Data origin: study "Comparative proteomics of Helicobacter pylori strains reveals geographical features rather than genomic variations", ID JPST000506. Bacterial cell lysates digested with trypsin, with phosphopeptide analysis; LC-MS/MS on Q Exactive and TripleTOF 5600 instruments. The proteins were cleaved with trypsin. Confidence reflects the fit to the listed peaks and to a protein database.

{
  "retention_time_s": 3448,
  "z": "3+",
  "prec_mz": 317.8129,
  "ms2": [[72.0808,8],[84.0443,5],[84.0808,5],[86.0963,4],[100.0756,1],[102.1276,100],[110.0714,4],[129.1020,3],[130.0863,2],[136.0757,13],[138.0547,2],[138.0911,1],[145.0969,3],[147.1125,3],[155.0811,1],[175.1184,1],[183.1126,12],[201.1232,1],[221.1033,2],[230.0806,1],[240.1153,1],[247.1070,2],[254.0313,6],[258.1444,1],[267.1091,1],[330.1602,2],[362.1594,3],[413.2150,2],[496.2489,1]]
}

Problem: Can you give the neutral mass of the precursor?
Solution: M = (m/z − 1.00728) × 3 = 950.417 Da.

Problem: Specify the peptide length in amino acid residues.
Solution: 7 residues.

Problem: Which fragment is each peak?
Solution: 136.0757 Y immonium | 72.0808 V immonium | 84.0443 E-H2O immonium | 84.0808 K-NH3 immonium | 110.0714 H immonium | 147.1125 y1 | 129.1020 y1-H2O | 362.1594 y5++ | 130.0863 y1-NH3 | 413.2150 y3 | 330.1602 y5-CH4SO++ | 496.2489 y4-CH4SO | 201.1232 a2 | 258.1444 y2-H2O

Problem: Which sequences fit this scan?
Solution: EVYM[Oxidation]HEK (fairly high)